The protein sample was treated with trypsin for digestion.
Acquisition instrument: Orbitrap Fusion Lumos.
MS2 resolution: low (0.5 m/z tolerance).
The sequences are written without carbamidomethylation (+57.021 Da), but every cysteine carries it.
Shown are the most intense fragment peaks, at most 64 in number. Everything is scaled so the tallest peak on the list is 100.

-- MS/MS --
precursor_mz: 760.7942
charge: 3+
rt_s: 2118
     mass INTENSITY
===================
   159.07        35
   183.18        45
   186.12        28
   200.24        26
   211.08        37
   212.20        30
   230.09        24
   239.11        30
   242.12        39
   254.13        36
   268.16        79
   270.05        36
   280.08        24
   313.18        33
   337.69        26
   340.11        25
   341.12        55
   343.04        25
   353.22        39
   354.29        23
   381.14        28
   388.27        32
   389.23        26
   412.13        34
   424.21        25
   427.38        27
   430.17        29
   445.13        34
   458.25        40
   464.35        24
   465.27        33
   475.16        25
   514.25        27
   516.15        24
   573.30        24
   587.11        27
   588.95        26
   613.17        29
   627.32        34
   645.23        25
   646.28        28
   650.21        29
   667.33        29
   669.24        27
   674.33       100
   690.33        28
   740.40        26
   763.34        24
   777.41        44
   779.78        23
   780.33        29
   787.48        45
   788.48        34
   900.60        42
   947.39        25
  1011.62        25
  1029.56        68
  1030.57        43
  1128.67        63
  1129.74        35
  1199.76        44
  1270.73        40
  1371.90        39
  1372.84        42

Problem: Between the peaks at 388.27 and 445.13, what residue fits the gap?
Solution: The gap comes to 56.86. The residue that fits is glycine (G), residue mass 57.02.

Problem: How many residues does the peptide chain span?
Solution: 22 residues in total.

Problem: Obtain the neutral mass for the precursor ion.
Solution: 2279.361 Da, where the mass equals 3 times (m/z − 1.00728).

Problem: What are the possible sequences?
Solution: IKPLGLTSVTAAVELITKGNVR
Reliability: 0.99

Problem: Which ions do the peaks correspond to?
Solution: 242.12: b2, 337.69: y6++, 388.27: y3, 445.13: y4, 458.25: y13+++, 573.30: y5, 674.33: y6, 779.78: y15++, 787.48: y7, 900.60: y8, 947.39: b19++, 1029.56: y9, 1030.57: y9 isotope, 1128.67: y10, 1129.74: y10 isotope, 1199.76: y11, 1270.73: y12, 1371.90: y13, 1372.84: y13 isotope

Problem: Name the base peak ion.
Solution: What appears at m/z 674.33 is y6, namely the last 6 residues (TKGNVR), charge 1+.